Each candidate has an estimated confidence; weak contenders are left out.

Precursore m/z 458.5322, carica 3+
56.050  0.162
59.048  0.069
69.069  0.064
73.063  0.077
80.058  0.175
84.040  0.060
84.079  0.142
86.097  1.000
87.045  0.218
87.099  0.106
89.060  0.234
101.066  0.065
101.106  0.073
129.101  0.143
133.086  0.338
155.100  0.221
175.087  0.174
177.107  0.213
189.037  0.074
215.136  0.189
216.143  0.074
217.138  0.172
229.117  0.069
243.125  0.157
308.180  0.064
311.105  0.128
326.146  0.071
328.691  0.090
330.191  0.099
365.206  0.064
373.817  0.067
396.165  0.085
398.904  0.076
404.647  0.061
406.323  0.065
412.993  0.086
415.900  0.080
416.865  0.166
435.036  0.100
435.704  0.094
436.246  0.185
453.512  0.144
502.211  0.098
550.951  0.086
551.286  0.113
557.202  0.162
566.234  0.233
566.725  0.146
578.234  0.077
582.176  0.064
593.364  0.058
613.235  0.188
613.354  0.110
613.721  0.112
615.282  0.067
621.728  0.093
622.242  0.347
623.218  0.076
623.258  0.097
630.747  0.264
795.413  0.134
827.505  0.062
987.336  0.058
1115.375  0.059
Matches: none found
Measured neutral mass: 1372.575 Da

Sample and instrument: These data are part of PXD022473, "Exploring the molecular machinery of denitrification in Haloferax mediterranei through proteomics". Material from Haloferax mediterranei ATCC 33500 was analysed. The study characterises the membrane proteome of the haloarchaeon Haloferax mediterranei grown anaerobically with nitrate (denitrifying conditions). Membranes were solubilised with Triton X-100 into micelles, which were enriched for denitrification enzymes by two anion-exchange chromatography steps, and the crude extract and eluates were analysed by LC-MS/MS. Experimental condition: strain: R-4 (ATCC 33500); material: membrane fraction (detergent micelles); genotype: wild type; treatment: anaerobic with 50 mM nitrate (denitrifying); time: 6 days anaerobic incubation; medium: 20% salt water with 0.5% yeast extract; extract: Triton X-100 solubilised membrane proteins; method: reversed-phase peptide LC, positive ESI QTOF, Auto MS/MS. The digesting enzyme was trypsin. The experiment used CID for fragmentation.